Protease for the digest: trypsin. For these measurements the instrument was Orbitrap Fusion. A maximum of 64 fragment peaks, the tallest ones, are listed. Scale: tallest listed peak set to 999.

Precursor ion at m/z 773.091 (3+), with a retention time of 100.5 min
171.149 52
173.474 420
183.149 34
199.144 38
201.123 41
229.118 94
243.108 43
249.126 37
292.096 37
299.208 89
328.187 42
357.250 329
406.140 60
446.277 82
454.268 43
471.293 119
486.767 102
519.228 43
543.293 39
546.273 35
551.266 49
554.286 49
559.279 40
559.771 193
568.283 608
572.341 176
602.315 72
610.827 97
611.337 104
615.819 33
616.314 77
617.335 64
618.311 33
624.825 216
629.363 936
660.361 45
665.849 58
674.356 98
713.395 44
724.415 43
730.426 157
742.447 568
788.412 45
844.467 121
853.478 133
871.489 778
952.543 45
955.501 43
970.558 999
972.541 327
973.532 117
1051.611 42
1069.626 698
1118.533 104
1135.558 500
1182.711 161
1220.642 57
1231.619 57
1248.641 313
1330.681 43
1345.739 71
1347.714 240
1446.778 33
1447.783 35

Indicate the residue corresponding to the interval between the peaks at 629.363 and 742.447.
The separation is 113.084, consistent with leucine or isoleucine (L/I) at residue mass 113.084.

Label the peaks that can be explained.
ion	m/z
y3 +PLK	357.250
y4 +N	471.293
y5 +T	572.341
y6 +G	629.363
y7 +L	742.447
y8 +E	871.489
y9 +V	970.558
y10 +V	1069.626
y11 +I	1182.711
y12 +M(diox)	1345.739
b3 +KAV	299.208
b4 +F	446.277
b6 +NG	617.335
b7 +L	730.426
b8 +N	844.467
b9++ +Q	486.767
b10 +M(diox)	1135.558
b10++	568.283
b11 +I	1248.641
b11++	624.825
b12 +V	1347.714
b12++	674.356
b13 +V	1446.778
b14++ +E	788.412
y4-NH3	454.268
y8-H2O	853.478
y9-H2O	952.543
y10-H2O	1051.611
b5-NH3	543.293
b7-NH3	713.395
b9-NH3	955.501
b10-NH3	1118.533
b10-H2O++	559.279
b10-NH3++	559.771
b11-NH3	1231.619
b11-H2O++	615.819
b11-NH3++	616.314
b12-NH3	1330.681
b12-NH3++	665.849
a11	1220.642
int(VV-CO)	171.149
int(VV)	199.144
int(VE-CO)	201.123
int(VE)	229.118
int(NQ)	243.108
int(QM(diox))	292.096
int(VVE)	328.187
int(NQM(diox))	406.140
int(LNQM(diox))	519.228
b13 isotope	1447.783

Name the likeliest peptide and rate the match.
KAVFNGLNQM(diox)IVVELGTNPLK
Assignment confidence: high